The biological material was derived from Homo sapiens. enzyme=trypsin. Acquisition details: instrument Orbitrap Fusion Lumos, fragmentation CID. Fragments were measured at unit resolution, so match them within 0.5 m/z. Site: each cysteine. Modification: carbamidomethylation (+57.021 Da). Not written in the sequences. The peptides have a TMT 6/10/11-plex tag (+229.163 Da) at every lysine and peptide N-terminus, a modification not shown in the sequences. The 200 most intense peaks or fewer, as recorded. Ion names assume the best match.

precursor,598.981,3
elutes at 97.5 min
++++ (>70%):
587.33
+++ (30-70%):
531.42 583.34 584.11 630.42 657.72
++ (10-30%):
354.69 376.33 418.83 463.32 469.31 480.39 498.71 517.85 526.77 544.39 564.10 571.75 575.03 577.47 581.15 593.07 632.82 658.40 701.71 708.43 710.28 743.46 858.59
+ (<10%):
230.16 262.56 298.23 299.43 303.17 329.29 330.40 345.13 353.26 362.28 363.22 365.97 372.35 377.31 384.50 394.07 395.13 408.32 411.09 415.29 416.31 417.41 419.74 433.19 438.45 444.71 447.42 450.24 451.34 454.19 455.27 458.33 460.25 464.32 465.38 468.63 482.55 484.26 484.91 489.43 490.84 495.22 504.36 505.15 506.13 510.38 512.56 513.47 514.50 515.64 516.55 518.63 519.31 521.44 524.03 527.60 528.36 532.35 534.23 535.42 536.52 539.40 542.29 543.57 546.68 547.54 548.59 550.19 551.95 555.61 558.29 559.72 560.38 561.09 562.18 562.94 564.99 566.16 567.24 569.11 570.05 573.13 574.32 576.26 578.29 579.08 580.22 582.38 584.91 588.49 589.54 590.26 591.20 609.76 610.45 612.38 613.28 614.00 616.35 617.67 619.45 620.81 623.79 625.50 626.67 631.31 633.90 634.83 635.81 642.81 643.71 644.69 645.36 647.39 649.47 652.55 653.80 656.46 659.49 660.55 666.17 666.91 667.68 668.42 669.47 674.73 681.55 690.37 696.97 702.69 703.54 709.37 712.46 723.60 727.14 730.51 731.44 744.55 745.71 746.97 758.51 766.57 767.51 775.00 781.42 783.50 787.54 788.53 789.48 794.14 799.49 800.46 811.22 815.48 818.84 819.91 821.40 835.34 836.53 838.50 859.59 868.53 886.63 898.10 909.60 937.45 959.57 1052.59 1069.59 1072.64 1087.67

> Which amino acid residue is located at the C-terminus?
Arginine (R)

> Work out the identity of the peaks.
y3 416.31, y3+i 417.41, b6²⁺ 469.31, y8²⁺ 480.39, b7-H2O²⁺ 517.85, b7²⁺ 526.77, y4 531.42, y4+i 532.35, y9²⁺ 544.39, b8²⁺ 583.34, precursor-H2O³⁺ 593.07, y5 630.42, y5+i 631.31, b9²⁺ 632.82, b4 708.43, b4+i 709.37, y12²⁺ 710.28, y6 743.46, y6+i 744.55, b11²⁺ 746.97, b5 836.53, y7 858.59, y7+i 859.59, y8 959.57, b7 1052.59, y9 1087.67

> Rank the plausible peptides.
M[+15.9949]M[+15.9949]ALQTDIVDLQR
Confidence: confident

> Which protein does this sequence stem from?
Inhibitor of nuclear factor kappa-B kinase subunit beta (IKBKB, O14920), residues 537 to 549.

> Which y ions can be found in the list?
y3, y4, y5, y6, y7, y8, y9 and y12.

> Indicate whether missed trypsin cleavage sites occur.
No, none.